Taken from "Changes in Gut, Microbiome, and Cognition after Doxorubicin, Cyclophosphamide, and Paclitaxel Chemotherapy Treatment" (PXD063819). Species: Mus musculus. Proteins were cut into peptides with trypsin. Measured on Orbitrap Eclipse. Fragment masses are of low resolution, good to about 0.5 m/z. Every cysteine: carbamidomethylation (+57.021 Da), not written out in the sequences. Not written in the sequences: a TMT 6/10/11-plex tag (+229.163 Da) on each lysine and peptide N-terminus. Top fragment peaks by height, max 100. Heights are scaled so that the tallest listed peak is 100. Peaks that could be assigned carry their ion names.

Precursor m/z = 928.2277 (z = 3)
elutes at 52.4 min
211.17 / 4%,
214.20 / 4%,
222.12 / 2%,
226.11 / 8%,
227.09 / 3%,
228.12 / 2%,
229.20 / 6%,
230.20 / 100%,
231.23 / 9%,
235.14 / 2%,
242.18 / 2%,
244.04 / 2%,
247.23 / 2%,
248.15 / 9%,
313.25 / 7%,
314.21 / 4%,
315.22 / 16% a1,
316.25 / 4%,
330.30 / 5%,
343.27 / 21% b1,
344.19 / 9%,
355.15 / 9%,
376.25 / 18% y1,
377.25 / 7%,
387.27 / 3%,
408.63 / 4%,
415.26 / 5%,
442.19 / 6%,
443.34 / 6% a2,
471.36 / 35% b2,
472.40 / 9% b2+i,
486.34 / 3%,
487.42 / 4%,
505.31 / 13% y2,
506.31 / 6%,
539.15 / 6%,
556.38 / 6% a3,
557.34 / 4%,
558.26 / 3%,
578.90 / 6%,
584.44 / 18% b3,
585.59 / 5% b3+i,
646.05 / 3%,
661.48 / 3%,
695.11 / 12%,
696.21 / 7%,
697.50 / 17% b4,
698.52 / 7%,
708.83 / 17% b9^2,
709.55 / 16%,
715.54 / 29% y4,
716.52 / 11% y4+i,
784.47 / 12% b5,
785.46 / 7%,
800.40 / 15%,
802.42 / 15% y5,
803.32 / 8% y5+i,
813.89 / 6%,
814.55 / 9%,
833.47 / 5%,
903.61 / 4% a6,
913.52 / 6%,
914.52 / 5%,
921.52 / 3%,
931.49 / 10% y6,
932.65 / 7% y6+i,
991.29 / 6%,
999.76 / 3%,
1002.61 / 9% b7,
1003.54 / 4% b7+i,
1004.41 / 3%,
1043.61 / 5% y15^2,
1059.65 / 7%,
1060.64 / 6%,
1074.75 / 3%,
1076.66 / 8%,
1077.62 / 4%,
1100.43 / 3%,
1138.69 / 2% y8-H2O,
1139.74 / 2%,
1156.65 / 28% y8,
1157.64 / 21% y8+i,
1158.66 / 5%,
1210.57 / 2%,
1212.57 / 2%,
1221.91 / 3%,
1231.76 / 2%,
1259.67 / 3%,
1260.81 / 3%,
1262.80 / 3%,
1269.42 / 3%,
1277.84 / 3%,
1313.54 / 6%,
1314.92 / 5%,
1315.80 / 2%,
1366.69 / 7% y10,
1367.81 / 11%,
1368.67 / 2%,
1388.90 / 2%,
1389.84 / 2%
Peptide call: IQILSFAGKPLPQESPIEK
Posterior probability: 0.99
Modifications: only the fixed ones
Molecular formula: C121[13C]12H219N26[15N]3O34
Precursor error: -0.0 ppm
Bonds covered: 13 of 18
Protein match: Amine oxidase [copper-containing] 3 (Aoc3, O70423)
Position in protein: 605-623
Species: Mus musculus
Measured neutral mass: 2781.661 Da
Order not shown by the fragments: F6-A7, G8-K9, P10-L11, P12-Q13, P16-I17